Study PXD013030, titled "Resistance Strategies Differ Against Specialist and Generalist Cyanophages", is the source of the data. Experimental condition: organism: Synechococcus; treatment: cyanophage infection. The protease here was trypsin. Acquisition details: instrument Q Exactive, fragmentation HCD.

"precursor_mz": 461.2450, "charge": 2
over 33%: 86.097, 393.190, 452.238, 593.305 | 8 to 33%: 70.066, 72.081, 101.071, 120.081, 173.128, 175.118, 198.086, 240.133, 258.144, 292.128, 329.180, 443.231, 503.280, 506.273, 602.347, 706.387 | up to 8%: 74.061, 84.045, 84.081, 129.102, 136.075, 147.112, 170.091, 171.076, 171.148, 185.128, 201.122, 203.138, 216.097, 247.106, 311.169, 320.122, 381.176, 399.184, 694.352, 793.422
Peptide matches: {"QSLSISMR": 0.99}
Molecular formula: C37H68N12O13S
Bond coverage: 6 of 7
Precursor neutral mass: 920.475 Da
Order not fixed by the main ion series: S6-M7
Peaks accounted for: 175.118: y1 | 393.190: y3 | 506.273: y4 | 593.305: y5 | 706.387: y6 | 793.422: y7 | 216.097: b2 | 329.180: b3 | 198.086: b2-H2O | 311.169: b3-H2O | 399.184: b4-NH3 | 101.071: a1 | 452.238: p-H2O++ | 173.128: int SL-CO | 201.122: int SL | 84.045: imm. Q-NH3 | 86.097: imm. L/I